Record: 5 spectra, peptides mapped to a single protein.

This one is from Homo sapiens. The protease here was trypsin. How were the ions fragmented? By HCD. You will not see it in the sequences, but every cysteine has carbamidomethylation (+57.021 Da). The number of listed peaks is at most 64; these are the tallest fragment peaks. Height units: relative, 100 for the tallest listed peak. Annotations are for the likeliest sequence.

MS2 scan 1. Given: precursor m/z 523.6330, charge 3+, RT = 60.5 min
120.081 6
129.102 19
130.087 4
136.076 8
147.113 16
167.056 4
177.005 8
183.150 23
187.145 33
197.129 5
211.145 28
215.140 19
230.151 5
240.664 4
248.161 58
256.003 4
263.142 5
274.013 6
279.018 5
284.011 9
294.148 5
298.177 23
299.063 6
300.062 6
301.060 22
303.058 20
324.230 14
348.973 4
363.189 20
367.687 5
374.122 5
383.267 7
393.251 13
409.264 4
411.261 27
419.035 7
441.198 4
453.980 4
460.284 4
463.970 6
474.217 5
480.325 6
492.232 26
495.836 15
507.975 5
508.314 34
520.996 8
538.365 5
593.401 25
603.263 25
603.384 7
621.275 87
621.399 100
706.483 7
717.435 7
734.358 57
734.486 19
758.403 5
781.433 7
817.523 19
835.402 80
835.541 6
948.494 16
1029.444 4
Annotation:
147.113: y1 +K
248.161: y2 +T
363.189: y3 +D
492.232: y4 +E
621.275: y5 +E
734.358: y6 +L
367.687: y6++
835.402: y7 +T
948.494: y8 +I
211.145: b2 +LP
324.230: b3 +L
411.261: b4 +S
508.314: b5 +P
621.399: b6 +I
734.486: b7 +I
835.541: b8 +T
129.102: y1-H2O
130.087: y1-NH3
230.151: y2-H2O
474.217: y4-H2O
603.263: y5-H2O
393.251: b4-H2O
603.384: b6-H2O
817.523: b8-H2O
183.150: a2
383.267: a4
593.401: a6
187.145: int. IT-CO
197.129: int. IT-H2O
215.140: int. IT
298.177: int. PLS
374.122: int. EED
538.365: int. PIITL
Possible sequences:
- LPLSPIITLEEDTK (98%)

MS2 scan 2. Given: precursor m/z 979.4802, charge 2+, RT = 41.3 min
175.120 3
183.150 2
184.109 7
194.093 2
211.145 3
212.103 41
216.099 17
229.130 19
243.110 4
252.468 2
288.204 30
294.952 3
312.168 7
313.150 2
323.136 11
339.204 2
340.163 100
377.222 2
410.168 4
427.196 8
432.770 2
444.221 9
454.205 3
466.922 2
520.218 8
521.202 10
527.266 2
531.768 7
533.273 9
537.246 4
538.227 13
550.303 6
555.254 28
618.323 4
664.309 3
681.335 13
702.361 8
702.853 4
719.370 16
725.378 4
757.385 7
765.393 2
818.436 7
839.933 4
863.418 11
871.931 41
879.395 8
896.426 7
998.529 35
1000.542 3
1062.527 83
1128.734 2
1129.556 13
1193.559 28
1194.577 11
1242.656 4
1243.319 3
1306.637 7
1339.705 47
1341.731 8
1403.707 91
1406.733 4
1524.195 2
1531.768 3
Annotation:
175.120: y1 +R
288.204: y2 +L
618.323: y5 +QSD
719.370: y6 +T
818.436: y7 +V
1062.527: y9 +PM(ox)
531.768: y9++
1193.559: y10 +M
1306.637: y11 +I
1403.707: y12 +P
702.361: y12++
1531.768: y13 +Q
871.931: y15++ +PN
216.099: b2 +TN
313.150: b3 +P
427.196: b4 +N
555.254: b5 +Q
765.393: b7 +PI
896.426: b8 +M
998.529: y9-CH4SO
1242.656: y11-CH4SO
1339.705: y12-CH4SO
757.385: y13-H2O++
839.933: y15-CH4SO++
863.418: y15-NH3++
410.168: b4-NH3
537.246: b5-H2O
538.227: b5-NH3
879.395: b8-NH3
183.150: int. PI-CO
184.109: int. NP-CO
211.145: int. PI
212.103: int. NP
243.110: int. NQ
339.204: int. QPI
340.163: int. PNQ
454.205: int. NPNQ
550.303: int. PNQPI
Possible sequences:
- TNPNQPIMPM(ox)VTQSDLR (99%)

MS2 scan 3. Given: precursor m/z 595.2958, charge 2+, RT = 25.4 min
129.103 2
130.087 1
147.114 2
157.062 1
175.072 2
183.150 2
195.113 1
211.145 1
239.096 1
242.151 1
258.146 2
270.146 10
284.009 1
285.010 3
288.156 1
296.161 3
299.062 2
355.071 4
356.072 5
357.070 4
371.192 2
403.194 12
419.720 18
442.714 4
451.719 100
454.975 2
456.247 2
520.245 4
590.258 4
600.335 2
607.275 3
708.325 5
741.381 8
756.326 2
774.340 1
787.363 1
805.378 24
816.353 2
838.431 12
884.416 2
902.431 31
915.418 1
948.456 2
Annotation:
147.114: y1 +K
520.245: y4 +PM(ox)E
607.275: y5 +S
708.325: y6 +T
805.378: y7 +P
403.194: y7++
902.431: y8 +P
451.719: y8++
175.072: b2 +SS
288.156: b3 +L
129.103: y1-H2O
130.087: y1-NH3
258.146: y2-H2O
456.247: y4-CH4SO
741.381: y7-CH4SO
787.363: y7-H2O
371.192: y7-CH4SO++
838.431: y8-CH4SO
884.416: y8-H2O
419.720: y8-CH4SO++
442.714: y8-H2O++
157.062: b2-H2O
270.146: b3-H2O
183.150: int. LP-CO
195.113: int. PP
211.145: int. LP
296.161: int. PPT
Possible sequences:
- SSLPPTSPM(ox)EK (99%)

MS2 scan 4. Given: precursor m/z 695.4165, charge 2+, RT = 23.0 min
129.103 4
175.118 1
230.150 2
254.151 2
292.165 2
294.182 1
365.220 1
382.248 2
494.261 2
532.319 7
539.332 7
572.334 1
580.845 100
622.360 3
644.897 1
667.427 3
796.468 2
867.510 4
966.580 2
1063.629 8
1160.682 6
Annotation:
175.118: y1 +R
539.332: y5
667.427: y6 +K
796.468: y7 +E
867.510: y8 +A
966.580: y9 +V
1063.629: y10 +P
532.319: y10++
1160.682: y11 +P
580.845: y11++
644.897: y12++ +K
230.150: b2 +TK
572.334: y11-NH3++
294.182: int. PPV
365.220: int. PPVA
494.261: int. PPVAE
622.360: int. PPVAEK
Possible sequences:
- TKPPVAEKPPVAR (99%)

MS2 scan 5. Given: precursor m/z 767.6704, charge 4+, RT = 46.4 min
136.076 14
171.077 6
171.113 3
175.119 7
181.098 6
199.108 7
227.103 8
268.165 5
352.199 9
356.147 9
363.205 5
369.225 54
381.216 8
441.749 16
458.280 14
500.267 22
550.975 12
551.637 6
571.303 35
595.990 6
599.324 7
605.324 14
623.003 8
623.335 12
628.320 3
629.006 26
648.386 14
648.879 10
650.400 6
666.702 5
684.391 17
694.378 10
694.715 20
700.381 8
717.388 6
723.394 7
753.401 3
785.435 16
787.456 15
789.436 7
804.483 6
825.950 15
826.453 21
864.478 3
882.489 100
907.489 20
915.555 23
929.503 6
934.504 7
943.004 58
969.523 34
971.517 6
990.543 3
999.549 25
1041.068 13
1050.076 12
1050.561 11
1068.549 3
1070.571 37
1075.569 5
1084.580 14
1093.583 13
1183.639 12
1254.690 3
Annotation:
175.119: y1 +R
369.225: y3 +PP
500.267: y4 +M
571.303: y5 +A
684.391: y6 +L
785.435: y7 +T
882.489: y8 +P
441.749: y8++
969.523: y9 +S
1070.571: y10 +T
1183.639: y11 +L
1254.690: y12 +A
650.400: b6
787.456: b7 +H
915.555: b8 +K
458.280: b8++
648.386: b12++
825.950: b15++ +PEE
550.975: b15+++
907.489: b16++ +Y
605.324: b16+++
943.004: b17++ +A
629.006: b17+++
999.549: b18++ +L
666.702: b18+++
1050.076: b19++ +T
700.381: b19+++
1093.583: b20++ +S
352.199: y3-NH3
864.478: y8-H2O
1068.549: y20-NH3++
934.504: b17-NH3++
990.543: b18-H2O++
1041.068: b19-H2O++
1084.580: b20-H2O++
171.113: int. PT-CO
181.098: int. PT-H2O
199.108: int. PT
227.103: int. PE
356.147: int. PEE
381.216: int. PPSV
136.076: Imm-Y
826.453: b15++ M+1
Possible sequences:
- RPPSLVHKPPSVPEEYALTSPTLAMPPR (99%)

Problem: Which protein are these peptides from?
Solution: NHS-like protein 2 (NHSL2, Q5HYW2).

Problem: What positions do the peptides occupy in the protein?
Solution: SSLPPTSPMEK (753-763), TNPNQPIMPMVTQSDLR (813-829), TKPPVAEKPPVAR (867-879), RPPSLVHKPPSVPEEYALTSPTLAMPPR (880-907), LPLSPIITLEEDTK (1031-1044).

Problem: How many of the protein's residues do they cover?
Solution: Residue count: 83 covered of 1225 total (7%).